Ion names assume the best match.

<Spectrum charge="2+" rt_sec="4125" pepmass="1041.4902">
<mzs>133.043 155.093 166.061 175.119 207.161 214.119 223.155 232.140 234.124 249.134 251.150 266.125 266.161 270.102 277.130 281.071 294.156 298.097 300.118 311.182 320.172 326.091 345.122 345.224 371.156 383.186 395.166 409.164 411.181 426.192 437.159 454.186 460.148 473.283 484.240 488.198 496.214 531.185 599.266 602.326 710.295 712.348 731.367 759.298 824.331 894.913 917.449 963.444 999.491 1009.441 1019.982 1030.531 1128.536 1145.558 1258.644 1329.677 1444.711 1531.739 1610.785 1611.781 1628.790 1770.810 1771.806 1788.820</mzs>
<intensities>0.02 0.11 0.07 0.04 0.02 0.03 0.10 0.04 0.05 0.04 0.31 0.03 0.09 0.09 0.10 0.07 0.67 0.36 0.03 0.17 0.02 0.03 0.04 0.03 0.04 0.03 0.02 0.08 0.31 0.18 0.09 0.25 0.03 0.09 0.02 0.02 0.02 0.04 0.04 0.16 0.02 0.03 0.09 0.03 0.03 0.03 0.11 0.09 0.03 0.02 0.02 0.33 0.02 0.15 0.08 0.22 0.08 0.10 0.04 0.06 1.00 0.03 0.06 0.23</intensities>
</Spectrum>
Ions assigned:
m/z 175.12: y1 +R
m/z 232.14: y2 +G
m/z 345.22: y3 +L
m/z 473.28: y4 +Q
m/z 602.33: y5 +E
m/z 731.37: y6 +E
m/z 917.45: y7 +W
m/z 1030.53: y8 +L
m/z 1145.56: y9 +D
m/z 1258.64: y10 +L
m/z 1329.68: y11 +A
m/z 1444.71: y12 +D
m/z 1531.74: y13 +S
m/z 1628.79: y14 +P
m/z 1788.82: y15 +C(cam)
m/z 894.91: y15^2
m/z 963.44: y16^2 +H
m/z 294.16: b2 +(carb)-LH
m/z 454.19: b3 +C(cam)
m/z 824.33: b7
m/z 1128.54: y9-17
m/z 1610.79: y14-18
m/z 1770.81: y15-18
m/z 1771.81: y15-17
m/z 266.16: a2
m/z 426.19: a3
m/z 270.10: internal-HC(cam)-28
m/z 298.10: internal-HC(cam)
m/z 300.12: internal-PSD
m/z 345.12: internal-C(cam)PS
m/z 371.16: internal-PSDA
m/z 460.15: internal-C(cam)PSD
m/z 484.24: internal-PSDAL
m/z 599.27: internal-PSDALD
m/z 133.04: imm. C(cam)
m/z 1611.78: y14-18+i
Proposed peptide: (carb)-LHC(cam)PSDALDLWEEQLGR
P(correct): 99%
Competing matches: -
PTMs: carbamylation on the N-terminus and carbamidomethylation on C3
Monoisotopic mass: 2080.9636 Da
Backbone bonds with an ion: 16 of 16
Species: Homo sapiens
Neutral mass: 2080.966 Da

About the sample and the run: Sample: Homo sapiens. Conditions of this sample: clinical group: histologically normal; time: adult; material: monocytes; extract: basic reversed-phase peptide fractionation; method: basic reversed-phase fractionation, LTQ Orbitrap Elite; fraction: 10. Digest: trypsin. Fragmented using HCD.